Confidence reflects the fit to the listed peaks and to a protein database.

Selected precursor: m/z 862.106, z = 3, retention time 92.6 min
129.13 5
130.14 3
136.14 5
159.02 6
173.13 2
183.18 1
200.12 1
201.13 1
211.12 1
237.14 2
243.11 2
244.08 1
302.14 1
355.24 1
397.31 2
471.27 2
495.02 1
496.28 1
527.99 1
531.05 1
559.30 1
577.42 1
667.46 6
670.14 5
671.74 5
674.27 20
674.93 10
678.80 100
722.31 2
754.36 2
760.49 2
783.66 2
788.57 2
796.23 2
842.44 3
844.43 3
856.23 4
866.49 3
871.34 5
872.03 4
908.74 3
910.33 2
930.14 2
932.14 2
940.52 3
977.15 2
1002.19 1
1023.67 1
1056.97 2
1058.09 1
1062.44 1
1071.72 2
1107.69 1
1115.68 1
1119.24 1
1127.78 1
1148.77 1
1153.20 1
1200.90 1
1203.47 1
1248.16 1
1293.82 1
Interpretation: KQTHRDHVLLQSEDTIQDHQR
Est. probability: 0.75
Peak labels: y11^2 or b11^2 at 678.80, b2^2 at 129.13, p-H2O^3 at 856.23, b14^2 at 844.43, y15^2 at 910.33, b12^2 at 722.31

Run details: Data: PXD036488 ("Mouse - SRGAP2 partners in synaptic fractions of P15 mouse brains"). The sample derives from Mus musculus. Conditions of this sample: strain: Swiss; material: brain synaptic membrane fraction; time: postnatal day 15; extract: co-immunoprecipitation, on-bead tryptic digest. The peptides result from digestion with trypsin. Precursors were fragmented using HCD; instrument: Orbitrap Fusion. Fragment masses are of low resolution, good to about 0.5 m/z.